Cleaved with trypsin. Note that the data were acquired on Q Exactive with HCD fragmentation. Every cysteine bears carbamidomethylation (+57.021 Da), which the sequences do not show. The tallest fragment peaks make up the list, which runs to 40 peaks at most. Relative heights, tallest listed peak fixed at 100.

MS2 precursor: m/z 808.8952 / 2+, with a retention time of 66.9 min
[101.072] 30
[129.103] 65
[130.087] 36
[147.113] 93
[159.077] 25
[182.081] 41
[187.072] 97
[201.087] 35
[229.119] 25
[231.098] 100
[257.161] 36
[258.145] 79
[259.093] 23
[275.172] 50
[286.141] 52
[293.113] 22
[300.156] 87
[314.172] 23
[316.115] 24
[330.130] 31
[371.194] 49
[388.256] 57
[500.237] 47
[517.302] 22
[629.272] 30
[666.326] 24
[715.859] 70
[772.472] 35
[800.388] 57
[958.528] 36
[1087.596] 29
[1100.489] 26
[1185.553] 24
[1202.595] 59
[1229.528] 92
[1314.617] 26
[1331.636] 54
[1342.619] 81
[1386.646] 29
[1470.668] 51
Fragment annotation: b2 187.072 | y1 147.113 | b11 1229.528 | b12 1342.619 | a3 258.145 | y12^2 715.859 | y1-18 129.103 | y10 1202.595 | y3 388.256 | precursor-17^2 800.388 | y11 1331.636 | b3 286.141 | b13 1470.668 | y2 275.172 | internal ELQ 371.194 | y8 958.528 | y1-17 130.087 | y2-18 257.161 | internal EA 201.087 | y6 772.472 | imm Q 101.072 | y9 1087.596 | b10 1100.489 | y11-17 1314.617 | internal EV 229.119 | a2 159.077 | y11^2 666.326 | internal DEA 316.115 | y4 517.302
Shortlist:
* GEVEDEADRVELQK: very strong
Molecular formula: C66H109N19O28; Calculated monoisotopic mass: 1615.7689 Da; Error: +4.3 ppm; Cleavages seen: 10 of 13; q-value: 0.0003; Measured neutral mass: 1615.776 Da